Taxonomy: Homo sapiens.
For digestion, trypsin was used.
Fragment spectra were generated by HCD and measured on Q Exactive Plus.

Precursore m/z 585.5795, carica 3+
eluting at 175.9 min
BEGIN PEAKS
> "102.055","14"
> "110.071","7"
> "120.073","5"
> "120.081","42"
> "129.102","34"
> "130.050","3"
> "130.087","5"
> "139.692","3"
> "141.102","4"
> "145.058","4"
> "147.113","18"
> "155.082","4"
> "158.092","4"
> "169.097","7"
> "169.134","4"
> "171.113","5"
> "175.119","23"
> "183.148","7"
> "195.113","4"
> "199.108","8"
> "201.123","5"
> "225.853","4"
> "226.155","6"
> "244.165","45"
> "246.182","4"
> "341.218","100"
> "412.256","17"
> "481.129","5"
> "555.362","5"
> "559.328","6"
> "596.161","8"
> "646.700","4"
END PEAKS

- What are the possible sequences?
  * TPS(ph)DDEEDNLFAPPK | 0.90
* T(ph)PSDDEEDNLFAPPK | 0.05
Too few site-determining ions to place the modification firmly.

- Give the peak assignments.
  102.055  imm(E)
120.081  imm(F)
129.102  y1-H2O
130.087  y1-NH3
141.102  AP-CO internal
147.113  y1
169.097  AP internal
171.113  y3 2+
195.113  PP internal
199.108  b2
226.155  y2-H2O
244.165  y2
341.218  y3
412.256  y4
481.129  b4
559.328  y5
596.161  b5

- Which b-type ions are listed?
  b2, b4 and b5.